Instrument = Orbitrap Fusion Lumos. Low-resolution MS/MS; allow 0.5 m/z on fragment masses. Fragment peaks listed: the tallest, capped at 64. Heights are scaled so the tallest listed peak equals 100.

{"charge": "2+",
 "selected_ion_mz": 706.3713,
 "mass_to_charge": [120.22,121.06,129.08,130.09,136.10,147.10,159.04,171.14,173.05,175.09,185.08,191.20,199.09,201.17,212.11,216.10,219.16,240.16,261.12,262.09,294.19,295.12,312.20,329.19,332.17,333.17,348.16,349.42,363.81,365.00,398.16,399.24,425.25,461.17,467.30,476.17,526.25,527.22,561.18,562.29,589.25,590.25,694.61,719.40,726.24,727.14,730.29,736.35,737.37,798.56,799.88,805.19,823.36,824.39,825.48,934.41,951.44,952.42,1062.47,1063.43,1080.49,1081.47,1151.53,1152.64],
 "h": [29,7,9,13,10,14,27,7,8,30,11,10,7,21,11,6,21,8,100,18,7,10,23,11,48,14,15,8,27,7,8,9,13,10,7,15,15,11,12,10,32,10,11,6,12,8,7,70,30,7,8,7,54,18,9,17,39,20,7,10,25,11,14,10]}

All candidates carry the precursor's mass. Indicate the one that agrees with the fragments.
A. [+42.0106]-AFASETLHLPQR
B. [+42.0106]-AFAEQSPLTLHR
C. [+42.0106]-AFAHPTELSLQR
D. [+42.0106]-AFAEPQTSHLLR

Final answer: B, [+42.0106]-AFAEQSPLTLHR. The matched b and y ions number 5 for A, 14 for B, 5 for C and 11 for D.

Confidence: high, 99%
What each peak is: 261.12 (b2+) | 736.35 (y6+) | 823.36 (y7+) | 332.17 (b3+) | 951.44 (y8+) | 589.25 (b5+) | 175.09 (y1+) | 737.37 (y6+ isotope) | 1080.49 (y9+) | 312.20 (y2+) | 952.42 (y8+ isotope) | 824.39 (y7+ isotope) | 934.41 (y8-NH3+) | 476.17 (y8++) | 526.25 (y4+) | 1151.53 (y10+) | 425.25 (y3+) | 561.18 (a5+) | 1081.47 (y9+ isotope) | 295.12 (y2-NH3+) | 461.17 (b4+) | 590.25 (b5+ isotope) | 1152.64 (y10+ isotope) | 294.19 (y2-H2O+) | 1062.47 (y9-H2O+) | 467.30 (y8-H2O++) | 719.40 (y6-NH3+)